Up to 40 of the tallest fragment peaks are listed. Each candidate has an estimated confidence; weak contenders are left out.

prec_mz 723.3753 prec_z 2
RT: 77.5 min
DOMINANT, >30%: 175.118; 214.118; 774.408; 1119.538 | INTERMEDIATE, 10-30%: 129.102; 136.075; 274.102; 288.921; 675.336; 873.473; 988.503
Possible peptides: {"GGVIMDVVTAEQAR": 0.99}
Formula: C60H104N18O21S
Protein match: Pyridoxal 5'-phosphate synthase subunit PdxS (pdxS, A0A4Y3QKH3)
Position in protein: 19-32
Precursor neutral mass: 1444.736 Da
Residues whose order the peaks leave open: G1-V3, T9-A13
Labelled peaks: y1 175.118, b3 214.118, y6 675.336, y7 774.408, y8 873.473, y9 988.503, y10 1119.538

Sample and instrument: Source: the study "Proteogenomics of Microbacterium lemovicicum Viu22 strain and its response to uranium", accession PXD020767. This sample is of Microbacterium sp. LEw-1055 origin. The sample: strain: Viu22. Proteins were subjected to digestion with trypsin. For these measurements the instrument was Q Exactive HF.